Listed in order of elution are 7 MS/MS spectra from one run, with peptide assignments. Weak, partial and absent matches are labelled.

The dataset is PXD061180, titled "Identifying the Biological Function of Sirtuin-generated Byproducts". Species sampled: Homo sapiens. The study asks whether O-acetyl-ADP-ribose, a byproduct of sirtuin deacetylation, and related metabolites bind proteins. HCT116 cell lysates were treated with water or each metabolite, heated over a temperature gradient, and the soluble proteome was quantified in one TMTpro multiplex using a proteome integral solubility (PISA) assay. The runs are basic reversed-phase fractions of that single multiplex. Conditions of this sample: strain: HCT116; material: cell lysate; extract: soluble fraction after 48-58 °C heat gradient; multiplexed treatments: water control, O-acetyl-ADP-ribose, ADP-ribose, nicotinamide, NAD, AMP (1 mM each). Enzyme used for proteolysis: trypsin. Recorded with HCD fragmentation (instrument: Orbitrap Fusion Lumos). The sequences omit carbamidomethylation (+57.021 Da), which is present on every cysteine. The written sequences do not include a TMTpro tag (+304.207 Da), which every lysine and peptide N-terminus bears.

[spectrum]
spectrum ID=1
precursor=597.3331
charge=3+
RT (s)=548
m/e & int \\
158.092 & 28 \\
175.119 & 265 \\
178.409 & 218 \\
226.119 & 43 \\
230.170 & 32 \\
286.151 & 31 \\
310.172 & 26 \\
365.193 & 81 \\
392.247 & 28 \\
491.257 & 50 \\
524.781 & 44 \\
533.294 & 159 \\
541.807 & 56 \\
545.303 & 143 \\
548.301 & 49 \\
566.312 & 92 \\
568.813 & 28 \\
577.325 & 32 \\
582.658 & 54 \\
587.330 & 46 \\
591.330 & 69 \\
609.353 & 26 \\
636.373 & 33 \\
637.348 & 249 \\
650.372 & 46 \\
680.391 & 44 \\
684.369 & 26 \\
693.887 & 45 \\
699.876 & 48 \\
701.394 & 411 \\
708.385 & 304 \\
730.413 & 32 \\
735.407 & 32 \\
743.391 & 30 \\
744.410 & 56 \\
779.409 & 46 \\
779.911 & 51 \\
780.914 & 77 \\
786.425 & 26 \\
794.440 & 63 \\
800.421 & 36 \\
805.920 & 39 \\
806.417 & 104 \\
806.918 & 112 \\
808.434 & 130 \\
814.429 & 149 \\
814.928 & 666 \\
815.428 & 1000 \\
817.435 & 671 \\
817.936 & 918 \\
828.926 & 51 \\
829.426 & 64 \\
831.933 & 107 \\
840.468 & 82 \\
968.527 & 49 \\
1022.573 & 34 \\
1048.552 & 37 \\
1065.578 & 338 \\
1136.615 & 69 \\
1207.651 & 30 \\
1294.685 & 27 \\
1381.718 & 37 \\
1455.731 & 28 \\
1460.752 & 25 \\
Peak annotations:
y1-NH3: 158.092
y1: 175.119
y2-NH3: 286.151
b1: 392.247
y4: 491.257
y9-NH3^2: 533.294
y9^2: 541.807
b8^2: 545.303
b3-H2O: 548.301
b3: 566.312
y10-NH3^2: 568.813
y10^2: 577.325
precursor-H2O^3: 591.330
a4: 609.353
b4: 637.348
b10^2: 650.372
a5: 680.391
y6-NH3: 684.369
b11^2: 693.887
y13^2: 699.876
y6: 701.394
b5: 708.385
b12-H2O^2: 735.407
b12^2: 744.410
b13^2: 808.434
y7-NH3: 840.468
y8-NH3: 968.527
y9-NH3: 1065.578
y10-NH3: 1136.615
y11-NH3: 1207.651
y12-NH3: 1294.685
y13-NH3: 1381.718
Suggested sequence: SSSAAPQRPISTQR (99%)
Monoisotopic mass: 1788.9767 Da
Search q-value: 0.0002

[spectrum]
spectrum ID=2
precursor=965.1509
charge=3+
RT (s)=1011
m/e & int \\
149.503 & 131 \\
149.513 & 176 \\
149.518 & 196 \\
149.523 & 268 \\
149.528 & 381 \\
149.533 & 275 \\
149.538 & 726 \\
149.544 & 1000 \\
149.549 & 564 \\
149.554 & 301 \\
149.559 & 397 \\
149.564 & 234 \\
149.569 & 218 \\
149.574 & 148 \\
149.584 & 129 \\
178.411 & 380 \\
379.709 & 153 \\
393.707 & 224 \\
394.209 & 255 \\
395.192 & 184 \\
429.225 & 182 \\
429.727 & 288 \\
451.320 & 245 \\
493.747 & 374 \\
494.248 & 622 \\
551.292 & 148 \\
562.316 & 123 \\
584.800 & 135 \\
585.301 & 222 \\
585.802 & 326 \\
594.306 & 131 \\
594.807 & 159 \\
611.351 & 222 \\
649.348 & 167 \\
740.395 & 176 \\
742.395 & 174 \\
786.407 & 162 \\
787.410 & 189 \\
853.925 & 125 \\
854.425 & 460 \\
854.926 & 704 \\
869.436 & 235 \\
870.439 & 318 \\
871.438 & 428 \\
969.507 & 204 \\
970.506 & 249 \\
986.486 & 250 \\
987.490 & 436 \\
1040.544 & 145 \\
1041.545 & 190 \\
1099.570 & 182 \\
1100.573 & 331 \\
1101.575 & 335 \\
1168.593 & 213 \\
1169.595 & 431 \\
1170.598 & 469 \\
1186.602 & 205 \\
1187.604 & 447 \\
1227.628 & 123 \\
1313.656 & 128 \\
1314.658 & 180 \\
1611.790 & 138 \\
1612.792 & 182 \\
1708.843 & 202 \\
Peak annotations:
b4^2: 393.707
b4^2 iso1: 394.209
internal-PPAE: 395.192
b5^2: 429.225
b5^2 iso1: 429.727
y1: 451.320
b6^2: 493.747
b6^2 iso1: 494.248
b2: 562.316
b8-H2O^2: 584.800
b8-H2O^2 iso1: 585.301
b8-H2O^2 iso2: 585.802
y2: 611.351
b3: 649.348
y3: 740.395
b4: 786.407
b4 iso1: 787.410
b14-H2O^2: 853.925
b14-H2O^2 iso1: 854.425
b14-H2O^2 iso2: 854.926
y4: 869.436
y4 iso1: 870.439
y4 iso2: 871.438
b6: 986.486
b6 iso1: 987.490
b7: 1099.570
b7 iso1: 1100.573
b7 iso2: 1101.575
b8-H2O: 1168.593
b8-H2O iso1: 1169.595
b8-H2O iso2: 1170.598
b8: 1186.602
b8 iso1: 1187.604
Suggested sequence: EQSHAEISPPAESGQAVEECK as its M+2 isotope (99%)
Monoisotopic mass: 2890.4264 Da
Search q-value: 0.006

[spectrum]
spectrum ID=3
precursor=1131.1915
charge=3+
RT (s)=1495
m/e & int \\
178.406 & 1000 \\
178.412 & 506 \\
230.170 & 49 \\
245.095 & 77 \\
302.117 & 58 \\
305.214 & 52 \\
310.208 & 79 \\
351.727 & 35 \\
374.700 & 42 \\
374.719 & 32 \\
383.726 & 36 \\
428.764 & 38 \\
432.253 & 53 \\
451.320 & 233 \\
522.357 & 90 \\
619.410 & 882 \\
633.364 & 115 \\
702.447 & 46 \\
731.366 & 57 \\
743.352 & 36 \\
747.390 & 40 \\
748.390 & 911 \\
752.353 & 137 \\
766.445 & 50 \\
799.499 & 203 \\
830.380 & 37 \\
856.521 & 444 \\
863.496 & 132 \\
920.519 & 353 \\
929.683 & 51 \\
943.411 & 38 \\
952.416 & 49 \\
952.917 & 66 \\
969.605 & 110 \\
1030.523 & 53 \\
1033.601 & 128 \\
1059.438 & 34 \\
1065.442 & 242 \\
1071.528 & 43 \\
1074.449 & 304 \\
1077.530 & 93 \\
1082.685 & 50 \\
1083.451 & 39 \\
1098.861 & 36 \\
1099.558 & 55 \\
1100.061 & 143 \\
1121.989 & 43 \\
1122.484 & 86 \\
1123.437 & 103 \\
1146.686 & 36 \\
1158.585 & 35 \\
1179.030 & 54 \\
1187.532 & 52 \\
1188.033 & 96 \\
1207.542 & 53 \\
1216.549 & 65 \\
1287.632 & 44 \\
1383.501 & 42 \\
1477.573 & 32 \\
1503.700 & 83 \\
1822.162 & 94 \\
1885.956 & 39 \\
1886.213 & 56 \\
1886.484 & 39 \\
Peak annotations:
internal-PM[Oxidation]: 245.095
internal-GPM[Oxidation]: 302.117
intact tag: 305.214
y3^2: 310.208
y4-CH4SO^2: 351.727
b4^2: 374.700
y4^2: 383.726
y5^2: 432.253
y1: 451.320
y2: 522.357
y3: 619.410
b3: 633.364
y4-CH4SO: 702.447
b4-NH3: 731.366
b11-H2O^2: 743.352
b4: 748.390
b11^2: 752.353
y4: 766.445
y5-CH4SO: 799.499
b13-H3PO4^2: 830.380
y6-CH4SO: 856.521
y5: 863.496
y6: 920.519
b15-H3PO4^2: 952.416
b15-H3PO4^2 iso1: 952.917
y7-CH4SO: 969.605
b7: 1030.523
y7: 1033.601
b17-H3PO4^2: 1074.449
y8-CH4SO: 1082.685
b17^2: 1123.437
y8: 1146.686
b8: 1158.585
b19-H3PO4^2: 1187.532
b19-H3PO4^2 iso1: 1188.033
b9: 1287.632
b11: 1503.700
Suggested sequence: GRDDPGQQETDSS[Phospho]EDEDIIGPM[Oxidation]PAK (60%); or GRDDPGQQETDS[Phospho]SEDEDIIGPM[Oxidation]PAK (35%)
The peaks do not settle the modification site.

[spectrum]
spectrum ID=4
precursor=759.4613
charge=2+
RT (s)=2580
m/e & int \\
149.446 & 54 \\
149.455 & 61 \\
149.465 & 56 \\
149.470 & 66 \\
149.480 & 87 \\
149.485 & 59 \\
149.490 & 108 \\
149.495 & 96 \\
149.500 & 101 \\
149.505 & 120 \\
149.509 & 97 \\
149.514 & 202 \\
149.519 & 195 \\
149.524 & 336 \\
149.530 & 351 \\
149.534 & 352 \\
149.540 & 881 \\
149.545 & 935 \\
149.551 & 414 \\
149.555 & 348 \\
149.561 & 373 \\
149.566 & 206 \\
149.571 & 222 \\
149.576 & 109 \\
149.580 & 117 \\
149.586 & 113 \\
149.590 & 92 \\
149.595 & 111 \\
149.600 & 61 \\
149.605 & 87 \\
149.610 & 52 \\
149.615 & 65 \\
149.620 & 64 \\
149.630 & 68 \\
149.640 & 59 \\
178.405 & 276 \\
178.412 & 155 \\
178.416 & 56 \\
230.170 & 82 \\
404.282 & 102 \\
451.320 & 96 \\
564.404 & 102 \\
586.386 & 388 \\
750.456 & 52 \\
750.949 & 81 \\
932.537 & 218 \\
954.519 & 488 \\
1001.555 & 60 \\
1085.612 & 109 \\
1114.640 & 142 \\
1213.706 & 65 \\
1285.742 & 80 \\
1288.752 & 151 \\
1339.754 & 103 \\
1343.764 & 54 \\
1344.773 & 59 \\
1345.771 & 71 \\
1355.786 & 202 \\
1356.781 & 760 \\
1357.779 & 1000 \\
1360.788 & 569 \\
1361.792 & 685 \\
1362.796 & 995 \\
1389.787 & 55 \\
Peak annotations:
b1: 404.282
y1: 451.320
y2: 564.404
precursor-H2O^2: 750.456
precursor-NH3^2: 750.949
b6: 954.519
y6: 1001.555
y7: 1114.640
Suggested sequence: VINSVDIK, carrying a sodium ion in place of a proton (+21.982 Da) at an undetermined site (35%); or none of these (65%)

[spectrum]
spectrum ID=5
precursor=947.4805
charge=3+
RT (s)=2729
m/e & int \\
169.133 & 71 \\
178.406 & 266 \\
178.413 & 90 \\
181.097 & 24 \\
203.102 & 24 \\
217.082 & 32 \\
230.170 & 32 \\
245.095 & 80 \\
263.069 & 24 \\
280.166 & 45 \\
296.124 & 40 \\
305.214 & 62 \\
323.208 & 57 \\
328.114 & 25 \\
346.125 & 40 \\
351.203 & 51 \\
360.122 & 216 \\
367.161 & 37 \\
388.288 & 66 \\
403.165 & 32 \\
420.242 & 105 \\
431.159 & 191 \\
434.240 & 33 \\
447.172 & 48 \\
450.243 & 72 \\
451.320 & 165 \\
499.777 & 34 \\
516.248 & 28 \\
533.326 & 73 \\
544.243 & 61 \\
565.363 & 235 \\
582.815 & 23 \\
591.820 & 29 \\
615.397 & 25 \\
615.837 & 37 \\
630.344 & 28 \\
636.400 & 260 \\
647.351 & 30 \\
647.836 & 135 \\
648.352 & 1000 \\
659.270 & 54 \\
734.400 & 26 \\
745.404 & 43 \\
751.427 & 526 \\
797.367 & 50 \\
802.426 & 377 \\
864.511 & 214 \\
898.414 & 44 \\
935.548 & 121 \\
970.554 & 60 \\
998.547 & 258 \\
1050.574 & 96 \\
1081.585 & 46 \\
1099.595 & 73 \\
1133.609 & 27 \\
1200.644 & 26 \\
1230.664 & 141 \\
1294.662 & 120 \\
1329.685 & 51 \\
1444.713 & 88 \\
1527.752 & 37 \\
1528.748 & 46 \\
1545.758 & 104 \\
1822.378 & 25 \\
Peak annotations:
internal-TT: 203.102
internal-DT: 217.082
internal-PM[Oxidation]: 245.095
internal-M[Oxidation]D: 263.069
intact tag: 305.214
internal-TED-H2O: 328.114
internal-TED: 346.125
internal-PGPV: 351.203
internal-PM[Oxidation]D: 360.122
internal-DPGP: 367.161
b1: 420.242
internal-PM[Oxidation]DA: 431.159
internal-TTED: 447.172
y1: 451.320
b2: 533.326
internal-PM[Oxidation]DAI: 544.243
y2: 565.363
y9-CH4SO^2: 615.837
b3-H2O: 630.344
y3: 636.400
y9^2: 647.836
b3: 648.352
internal-PM[Oxidation]DAID: 659.270
y4-NH3: 734.400
b4: 745.404
y4: 751.427
b5: 802.426
y5: 864.511
y6: 935.548
a7: 970.554
b7: 998.547
y7: 1050.574
b8-H2O: 1081.585
b8: 1099.595
y8-CH4SO: 1133.609
b9: 1200.644
y9-CH4SO: 1230.664
y9: 1294.662
b10: 1329.685
b11: 1444.713
b12-H2O: 1527.752
b12-H2O iso1: 1528.748
b12: 1545.758
Suggested sequence: DLDPGPVTTEDTPM[Oxidation]DAIDANK as its M+1 isotope (98%)
Monoisotopic mass: 2838.4090 Da
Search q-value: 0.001

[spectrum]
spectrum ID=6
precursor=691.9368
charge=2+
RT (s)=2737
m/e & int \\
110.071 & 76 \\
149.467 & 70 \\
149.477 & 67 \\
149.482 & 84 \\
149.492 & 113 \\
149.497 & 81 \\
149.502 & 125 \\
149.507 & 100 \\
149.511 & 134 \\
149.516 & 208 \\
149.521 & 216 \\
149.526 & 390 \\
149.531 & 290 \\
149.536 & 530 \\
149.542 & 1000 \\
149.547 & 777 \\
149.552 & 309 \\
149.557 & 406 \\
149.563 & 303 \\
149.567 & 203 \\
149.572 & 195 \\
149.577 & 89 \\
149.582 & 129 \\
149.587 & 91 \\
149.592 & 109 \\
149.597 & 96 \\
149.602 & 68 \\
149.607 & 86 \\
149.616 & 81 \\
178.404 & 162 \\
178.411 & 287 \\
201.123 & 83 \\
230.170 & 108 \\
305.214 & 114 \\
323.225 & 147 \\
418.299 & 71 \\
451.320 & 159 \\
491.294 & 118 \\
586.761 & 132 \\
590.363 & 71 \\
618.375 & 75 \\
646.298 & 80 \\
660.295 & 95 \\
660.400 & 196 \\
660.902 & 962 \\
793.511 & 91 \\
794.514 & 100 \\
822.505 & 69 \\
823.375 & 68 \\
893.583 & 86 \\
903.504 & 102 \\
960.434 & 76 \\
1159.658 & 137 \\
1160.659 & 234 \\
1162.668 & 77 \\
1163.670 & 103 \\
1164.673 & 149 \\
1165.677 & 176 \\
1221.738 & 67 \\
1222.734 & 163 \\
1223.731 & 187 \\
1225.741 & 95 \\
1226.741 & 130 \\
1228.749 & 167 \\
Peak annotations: none made
Suggested sequence: not identified

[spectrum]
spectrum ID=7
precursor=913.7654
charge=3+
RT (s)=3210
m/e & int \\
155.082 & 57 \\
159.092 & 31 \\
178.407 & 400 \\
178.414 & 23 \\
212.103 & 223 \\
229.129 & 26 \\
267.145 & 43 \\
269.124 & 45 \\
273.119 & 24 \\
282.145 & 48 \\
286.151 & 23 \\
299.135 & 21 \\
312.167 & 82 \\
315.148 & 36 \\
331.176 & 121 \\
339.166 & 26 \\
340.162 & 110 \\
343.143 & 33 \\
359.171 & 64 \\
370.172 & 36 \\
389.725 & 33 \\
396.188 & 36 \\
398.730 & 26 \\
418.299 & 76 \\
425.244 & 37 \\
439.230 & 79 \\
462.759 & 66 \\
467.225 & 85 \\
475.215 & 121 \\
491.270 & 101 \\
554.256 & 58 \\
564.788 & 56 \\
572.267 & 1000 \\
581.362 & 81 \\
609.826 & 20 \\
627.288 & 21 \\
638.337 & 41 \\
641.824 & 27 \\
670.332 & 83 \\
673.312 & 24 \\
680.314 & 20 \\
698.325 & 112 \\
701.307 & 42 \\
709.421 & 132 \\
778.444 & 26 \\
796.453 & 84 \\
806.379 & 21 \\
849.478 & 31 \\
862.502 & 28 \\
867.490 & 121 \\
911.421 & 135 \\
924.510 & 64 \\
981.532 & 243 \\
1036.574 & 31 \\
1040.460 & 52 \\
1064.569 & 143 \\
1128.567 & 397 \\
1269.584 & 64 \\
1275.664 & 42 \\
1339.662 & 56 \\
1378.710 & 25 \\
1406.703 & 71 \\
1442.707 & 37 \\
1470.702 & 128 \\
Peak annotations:
internal-PG: 155.082
internal-PGG: 212.103
internal-PGGG: 269.124
y4-H2O: 273.119
internal-PPS: 282.145
internal-PSGG: 299.135
internal-PPSG: 339.166
internal-PGGGA: 340.162
internal-PGGM: 343.143
internal-PGGF: 359.171
internal-PSGGA: 370.172
internal-PPSGG: 396.188
b1: 418.299
internal-PPSGGA: 467.225
y6: 475.215
y7-H2O: 554.256
y7: 572.267
b2: 581.362
b3: 709.421
b4-H2O: 778.444
b4: 796.453
b5-H2O: 849.478
b5: 867.490
y12: 911.421
b6: 924.510
b7: 981.532
b8-CH4SO: 1064.569
b8: 1128.567
y16: 1269.584
b11-CH4SO: 1275.664
b11: 1339.662
b12-CH4SO: 1406.703
a12: 1442.707
b12: 1470.702
Suggested sequence: LYQSAGGM[Oxidation]PGGMPGGFPGGGAPPSGGAS (90%)
Monoisotopic mass: 2738.2753 Da
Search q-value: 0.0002